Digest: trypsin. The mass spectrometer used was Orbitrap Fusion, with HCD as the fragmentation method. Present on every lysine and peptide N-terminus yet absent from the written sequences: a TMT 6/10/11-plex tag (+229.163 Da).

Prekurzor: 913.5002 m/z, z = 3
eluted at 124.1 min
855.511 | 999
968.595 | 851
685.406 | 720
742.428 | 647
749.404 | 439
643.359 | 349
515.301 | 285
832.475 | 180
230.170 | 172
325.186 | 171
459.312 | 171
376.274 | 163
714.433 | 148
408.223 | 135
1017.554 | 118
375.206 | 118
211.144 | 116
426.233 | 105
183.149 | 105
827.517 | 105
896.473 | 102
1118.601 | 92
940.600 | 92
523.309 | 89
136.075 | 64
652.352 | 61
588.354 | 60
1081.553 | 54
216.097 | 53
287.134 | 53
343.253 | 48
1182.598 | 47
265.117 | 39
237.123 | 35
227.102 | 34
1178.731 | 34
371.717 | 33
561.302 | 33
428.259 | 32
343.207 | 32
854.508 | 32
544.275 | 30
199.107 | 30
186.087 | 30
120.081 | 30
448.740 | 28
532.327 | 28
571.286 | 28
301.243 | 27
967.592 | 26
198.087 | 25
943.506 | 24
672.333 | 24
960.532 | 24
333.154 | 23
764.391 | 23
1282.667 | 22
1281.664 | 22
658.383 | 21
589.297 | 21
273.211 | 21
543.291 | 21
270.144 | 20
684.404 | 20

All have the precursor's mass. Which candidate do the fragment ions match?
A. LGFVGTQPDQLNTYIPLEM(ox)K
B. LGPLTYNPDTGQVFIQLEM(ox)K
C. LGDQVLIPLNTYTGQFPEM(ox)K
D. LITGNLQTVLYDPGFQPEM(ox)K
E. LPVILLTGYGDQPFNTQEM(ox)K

The answer is C.

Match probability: 0.99
Peak assignments:
m/z 120.081: imm F
m/z 136.075: imm Y
m/z 183.149: internal IP-CO
m/z 186.087: internal GQ
m/z 198.087: internal NT-H2O
m/z 199.107: internal PE-CO
m/z 211.144: internal IP
m/z 216.097: internal NT
m/z 227.102: internal PE
m/z 230.170: whole tag
m/z 237.123: internal TY-CO
m/z 265.117: internal TY
m/z 287.134: internal TGQ
m/z 325.186: internal PLN
m/z 333.154: internal GQF
m/z 343.207: y4-CH4SO++
m/z 343.253: b1
m/z 375.206: y4++
m/z 376.274: y1
m/z 426.233: internal PLNT
m/z 448.740: y5++
m/z 459.312: y2-CH4SO
m/z 515.301: b3
m/z 523.309: y2
m/z 588.354: y3-CH4SO
m/z 589.297: internal PLNTY
m/z 643.359: b4
m/z 652.352: y3
m/z 685.406: y4-CH4SO
m/z 714.433: a5
m/z 742.428: b5
m/z 749.404: y4
m/z 827.517: a6
m/z 832.475: y5-CH4SO
m/z 855.511: b6
m/z 896.473: y5
m/z 940.600: a7
m/z 960.532: y6-CH4SO
m/z 968.595: b7
m/z 1017.554: y7-CH4SO
m/z 1081.553: y7
m/z 1118.601: y8-CH4SO
m/z 1178.731: b9
m/z 1182.598: y8
m/z 1281.664: y9-CH4SO
m/z 1282.667: y9-CH4SO isotope